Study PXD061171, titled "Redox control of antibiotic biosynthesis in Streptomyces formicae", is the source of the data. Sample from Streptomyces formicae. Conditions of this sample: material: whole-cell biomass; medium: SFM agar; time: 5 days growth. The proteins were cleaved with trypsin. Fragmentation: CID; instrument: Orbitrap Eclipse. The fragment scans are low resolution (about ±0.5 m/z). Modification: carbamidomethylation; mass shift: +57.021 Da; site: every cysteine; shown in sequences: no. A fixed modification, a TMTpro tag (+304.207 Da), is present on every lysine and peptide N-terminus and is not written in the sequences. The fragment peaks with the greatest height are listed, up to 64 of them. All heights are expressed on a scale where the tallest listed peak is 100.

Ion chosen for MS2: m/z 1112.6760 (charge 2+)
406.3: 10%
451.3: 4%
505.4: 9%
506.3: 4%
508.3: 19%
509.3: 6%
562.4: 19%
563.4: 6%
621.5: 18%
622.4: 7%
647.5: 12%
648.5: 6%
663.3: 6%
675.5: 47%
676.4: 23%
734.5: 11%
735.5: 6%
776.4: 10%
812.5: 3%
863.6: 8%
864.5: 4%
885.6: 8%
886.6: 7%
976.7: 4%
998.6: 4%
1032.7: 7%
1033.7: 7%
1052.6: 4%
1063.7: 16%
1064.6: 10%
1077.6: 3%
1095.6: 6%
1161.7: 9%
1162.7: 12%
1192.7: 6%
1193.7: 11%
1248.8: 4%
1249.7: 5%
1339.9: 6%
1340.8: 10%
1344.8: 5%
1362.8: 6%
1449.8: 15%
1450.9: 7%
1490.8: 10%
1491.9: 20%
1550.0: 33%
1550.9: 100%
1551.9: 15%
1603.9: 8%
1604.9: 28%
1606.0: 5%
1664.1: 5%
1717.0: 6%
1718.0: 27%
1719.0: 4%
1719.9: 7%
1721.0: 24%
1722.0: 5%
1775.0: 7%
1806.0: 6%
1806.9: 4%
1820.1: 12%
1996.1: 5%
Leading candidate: TVGLPLFESLEILGK, probability 99%
Modifications: only the fixed ones; Chemical formula: C92[13C]14H176N18[15N]4O28; Calculated mass: 2223.3376 Da; Error: -0.0 ppm; Share of listed intensity explained: 47%; Backbone bonds with an ion: 13 of 14; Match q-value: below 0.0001; Protein match: Glutamate--tRNA ligase (gltX, A0A291QH24); Location: 462-476; Species: Streptomyces formicae
What each peak is:
406.3: 10% <b1>
451.3: 4% <y1>
505.4: 9% <b2>
506.3: 4% <b2 isotope>
508.3: 19% <y2>
509.3: 6% <y2 isotope>
562.4: 19% <b3>
563.4: 6% <b3 isotope>
621.5: 18% <y3>
622.4: 7% <y3 isotope>
647.5: 12% <a4>
648.5: 6% <n/a>
663.3: 6% <n/a>
675.5: 47% <b4>
676.4: 23% <b4 isotope>
734.5: 11% <y4>
735.5: 6% <y4 isotope>
776.4: 10% <n/a>
812.5: 3% <n/a>
863.6: 8% <y5>
864.5: 4% <y5 isotope>
885.6: 8% <b6>
886.6: 7% <n/a>
976.7: 4% <y6>
998.6: 4% <n/a>
1032.7: 7% <b7>
1033.7: 7% <n/a>
1052.6: 4% <n/a>
1063.7: 16% <y7>
1064.6: 10% <y7 isotope>
1077.6: 3% <n/a>
1095.6: 6% <n/a>
1161.7: 9% <b8>
1162.7: 12% <n/a>
1192.7: 6% <y8>
1193.7: 11% <n/a>
1248.8: 4% <b9>
1249.7: 5% <n/a>
1339.9: 6% <y9>
1340.8: 10% <n/a>
1344.8: 5% <b10-NH3>
1362.8: 6% <n/a>
1449.8: 15% <n/a>
1450.9: 7% <n/a>
1490.8: 10% <b11>
1491.9: 20% <n/a>
1550.0: 33% <y11>
1550.9: 100% <n/a>
1551.9: 15% <n/a>
1603.9: 8% <b12>
1604.9: 28% <n/a>
1606.0: 5% <n/a>
1664.1: 5% <n/a>
1717.0: 6% <b13>
1718.0: 27% <n/a>
1719.0: 4% <n/a>
1719.9: 7% <y13>
1721.0: 24% <n/a>
1722.0: 5% <n/a>
1775.0: 7% <n/a>
1806.0: 6% <n/a>
1806.9: 4% <n/a>
1820.1: 12% <n/a>
1996.1: 5% <n/a>